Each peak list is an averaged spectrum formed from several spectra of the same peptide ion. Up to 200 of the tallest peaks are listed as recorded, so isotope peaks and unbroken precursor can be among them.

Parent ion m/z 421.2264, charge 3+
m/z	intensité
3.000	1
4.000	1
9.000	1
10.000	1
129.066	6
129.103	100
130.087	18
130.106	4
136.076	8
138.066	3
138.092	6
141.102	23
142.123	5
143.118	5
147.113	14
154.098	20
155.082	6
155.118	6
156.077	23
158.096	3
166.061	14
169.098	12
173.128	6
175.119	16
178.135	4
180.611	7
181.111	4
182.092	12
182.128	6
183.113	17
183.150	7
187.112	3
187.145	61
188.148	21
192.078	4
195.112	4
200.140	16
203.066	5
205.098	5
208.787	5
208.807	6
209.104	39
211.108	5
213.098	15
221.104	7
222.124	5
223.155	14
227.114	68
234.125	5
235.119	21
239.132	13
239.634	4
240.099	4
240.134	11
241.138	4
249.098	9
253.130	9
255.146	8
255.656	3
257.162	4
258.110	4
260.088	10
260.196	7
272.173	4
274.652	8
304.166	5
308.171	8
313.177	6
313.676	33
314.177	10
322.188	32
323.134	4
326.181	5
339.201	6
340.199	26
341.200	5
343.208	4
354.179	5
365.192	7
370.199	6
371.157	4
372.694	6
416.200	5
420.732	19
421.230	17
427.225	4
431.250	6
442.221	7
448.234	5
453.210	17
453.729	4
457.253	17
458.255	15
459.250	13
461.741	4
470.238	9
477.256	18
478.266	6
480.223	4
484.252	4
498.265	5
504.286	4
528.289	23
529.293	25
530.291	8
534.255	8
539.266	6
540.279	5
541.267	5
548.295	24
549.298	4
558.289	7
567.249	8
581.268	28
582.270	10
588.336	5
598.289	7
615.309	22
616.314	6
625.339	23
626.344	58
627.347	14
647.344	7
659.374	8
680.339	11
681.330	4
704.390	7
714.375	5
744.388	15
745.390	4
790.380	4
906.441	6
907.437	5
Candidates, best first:
1. KQVSDGVAHIHA (prob. 0.99)
Theoretical neutral mass: 1260.6575 Da
Cleavages seen: 8 of 11
From protein: Small ribosomal subunit protein uS11 (rpsK, P0A7R9)
Location: 14-25
Species: Escherichia coli
Ion assignments: y2 (227.11) | y2-18 (209.10) | y3-18 (322.19) | y3 (340.20) | y5 (548.30) | b6 (615.31) | y4 (477.26) | precursor^3 (421.23) | y4-18 (459.25) | y4^2 (239.13) | a5 (530.29) | y5^2 (274.65) | y7 (704.39) | b5 (558.29) | b6-17 (598.29) | y4 iso1 (478.27) | y9 (906.44) | b3-17 (339.20) | b6 iso1 (616.31) | y3 iso1 (341.20) | b7 (714.38) | y9 iso1 (907.44) | b5-17 (541.27) | b5-18 (540.28) | y4^2 iso1 (239.63) | y5 iso1 (549.30) | b2 (257.16) | b9^2 (461.74) | y9^2 (453.73)

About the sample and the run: The sample was sourced from Escherichia coli. Fragmented using HCD.